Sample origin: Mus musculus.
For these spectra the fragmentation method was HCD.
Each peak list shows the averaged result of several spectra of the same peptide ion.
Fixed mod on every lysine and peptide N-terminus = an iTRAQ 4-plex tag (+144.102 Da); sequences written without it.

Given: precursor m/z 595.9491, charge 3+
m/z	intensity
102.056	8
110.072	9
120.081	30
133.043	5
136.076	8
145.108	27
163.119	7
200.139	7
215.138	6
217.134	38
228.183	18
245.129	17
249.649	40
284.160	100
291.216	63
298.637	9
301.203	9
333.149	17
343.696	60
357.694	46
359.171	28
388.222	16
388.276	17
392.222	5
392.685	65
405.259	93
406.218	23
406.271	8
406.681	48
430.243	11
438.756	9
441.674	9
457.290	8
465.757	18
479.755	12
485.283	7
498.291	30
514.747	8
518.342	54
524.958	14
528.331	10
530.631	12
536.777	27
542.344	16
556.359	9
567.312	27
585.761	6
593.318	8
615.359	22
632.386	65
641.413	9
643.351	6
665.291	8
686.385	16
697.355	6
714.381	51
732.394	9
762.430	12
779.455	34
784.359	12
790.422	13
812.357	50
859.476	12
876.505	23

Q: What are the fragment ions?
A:
ion	m/z
y1	291.216
y2	405.259
y3	518.342
y4	632.386
y5	779.455
y6	876.505
y6^2	438.756
b2^2	215.138
b3^2	298.637
y4-NH3	615.359
y5-NH3	762.430
y6-NH3	859.476
y6-NH3^2	430.243
b3-H3PO4	498.291
b3-H3PO4^2	249.649
b4-H3PO4	665.291
b4-H3PO4^2	333.149
b5-H3PO4	812.357
b5-H3PO4^2	406.681
b8-H3PO4^2	585.761
internal FP-CO	217.134
internal FP	245.129
internal PFN	359.171
imm. F	120.081
intact tag	145.108

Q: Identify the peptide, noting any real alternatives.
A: RQS[+79.9663]S[+79.9663]FPFNLNK, 0.99